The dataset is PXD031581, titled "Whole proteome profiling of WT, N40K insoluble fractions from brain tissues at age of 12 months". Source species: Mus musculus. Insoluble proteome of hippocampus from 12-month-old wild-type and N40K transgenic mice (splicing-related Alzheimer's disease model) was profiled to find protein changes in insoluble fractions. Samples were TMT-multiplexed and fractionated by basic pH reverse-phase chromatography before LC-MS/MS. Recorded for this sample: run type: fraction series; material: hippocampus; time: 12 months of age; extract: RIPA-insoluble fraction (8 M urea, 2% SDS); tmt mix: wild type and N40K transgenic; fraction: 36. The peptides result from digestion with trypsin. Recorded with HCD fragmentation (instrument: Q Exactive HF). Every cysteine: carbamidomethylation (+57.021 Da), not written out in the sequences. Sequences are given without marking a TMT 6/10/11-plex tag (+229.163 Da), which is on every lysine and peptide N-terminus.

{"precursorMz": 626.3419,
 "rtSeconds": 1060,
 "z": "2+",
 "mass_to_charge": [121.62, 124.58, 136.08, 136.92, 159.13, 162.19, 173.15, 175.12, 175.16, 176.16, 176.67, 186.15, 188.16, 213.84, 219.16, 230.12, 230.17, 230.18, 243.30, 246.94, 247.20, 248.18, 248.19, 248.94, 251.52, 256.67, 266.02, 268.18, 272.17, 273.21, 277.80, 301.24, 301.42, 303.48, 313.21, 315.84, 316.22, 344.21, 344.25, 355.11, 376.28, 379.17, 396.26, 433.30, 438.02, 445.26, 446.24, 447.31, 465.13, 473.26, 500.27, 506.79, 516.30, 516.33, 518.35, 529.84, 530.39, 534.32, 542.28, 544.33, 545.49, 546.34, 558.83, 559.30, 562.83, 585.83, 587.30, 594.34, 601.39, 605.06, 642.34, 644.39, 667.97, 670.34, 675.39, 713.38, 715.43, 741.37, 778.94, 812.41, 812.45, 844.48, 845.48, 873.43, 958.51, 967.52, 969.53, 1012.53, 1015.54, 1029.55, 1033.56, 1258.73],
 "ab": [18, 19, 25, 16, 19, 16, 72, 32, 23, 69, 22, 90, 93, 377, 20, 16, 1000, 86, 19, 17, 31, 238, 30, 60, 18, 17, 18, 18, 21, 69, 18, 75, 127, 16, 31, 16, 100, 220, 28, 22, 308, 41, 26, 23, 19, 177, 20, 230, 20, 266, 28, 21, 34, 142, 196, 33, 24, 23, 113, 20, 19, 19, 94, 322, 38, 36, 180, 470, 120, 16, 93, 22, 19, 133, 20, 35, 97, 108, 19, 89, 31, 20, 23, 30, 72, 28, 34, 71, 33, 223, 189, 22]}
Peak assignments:
intact tag	230.17
precursor-CH4SO++	594.34
a3+	559.30
y1+	376.28
b2+	473.26
y2+	447.31
b1+	344.21
y3+	518.35
b3+	587.30
a2+	445.26
b4-CH4SO+	670.34
y4-CH4SO+	601.39
b5-CH4SO+	741.37
a1+	316.22
y5-CH4SO+	715.43
b6-CH4SO+	812.41
y6-CH4SO+	844.48
Candidates, best first:
1. NENM[Oxidation]AAK (firm)
Modified residues: oxidation on M4
Chemical formula: C46[13C]8H92N12[15N]2O17S
Theoretical neutral mass: 1250.6695 Da
Precursor mass error: -0.2 ppm
Explained intensity: 52%
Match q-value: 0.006
Precursor neutral mass: 1250.669 Da